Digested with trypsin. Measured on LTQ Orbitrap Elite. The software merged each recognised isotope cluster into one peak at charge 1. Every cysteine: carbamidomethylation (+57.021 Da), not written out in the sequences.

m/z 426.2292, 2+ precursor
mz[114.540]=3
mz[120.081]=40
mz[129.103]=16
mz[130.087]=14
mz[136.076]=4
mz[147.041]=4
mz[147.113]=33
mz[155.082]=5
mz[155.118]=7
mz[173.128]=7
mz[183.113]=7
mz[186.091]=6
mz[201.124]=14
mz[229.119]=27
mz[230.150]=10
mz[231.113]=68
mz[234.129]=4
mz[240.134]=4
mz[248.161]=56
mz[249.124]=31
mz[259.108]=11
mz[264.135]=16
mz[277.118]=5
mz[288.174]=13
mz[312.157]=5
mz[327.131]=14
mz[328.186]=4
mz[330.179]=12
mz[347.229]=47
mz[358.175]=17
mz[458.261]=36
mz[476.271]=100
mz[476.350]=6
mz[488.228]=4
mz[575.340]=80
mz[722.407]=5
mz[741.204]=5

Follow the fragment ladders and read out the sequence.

The precursor appears at m/z 426.2292 with charge 2+; its neutral mass is 850.444 Da.

y series, C-terminal end first, starting from the mass of water plus a proton (19.018):
y1 147.113: +128.095 = K
y2 248.161: +101.048 = T
y3 347.229: +99.068 = V
y4 476.271: +129.042 = E
y5 575.340: +99.069 = V
y6 722.407: +147.067 = F
Gap between the last y ion and the whole peptide (MH+): 129.04 = E

It matches EFVEVTK, which is 850.444 Da by calculation.

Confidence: 99%
Fragment annotation: 476.27 y4, 575.34 y5, 248.16 y2, 347.23 y3, 120.08 imm F, 458.26 y4-H2O, 147.11 y1, 249.12 a2, 229.12 int(VE), 358.18 b3-H2O, 129.10 y1-H2O, 201.12 int(VT), 130.09 y1-NH3, 288.17 y5 2+, 259.11 b2-H2O, 230.15 y2-H2O, 173.13 int(VT-CO), 183.11 int(VT-H2O), 722.41 y6, 277.12 b2, 328.19 int(VEV)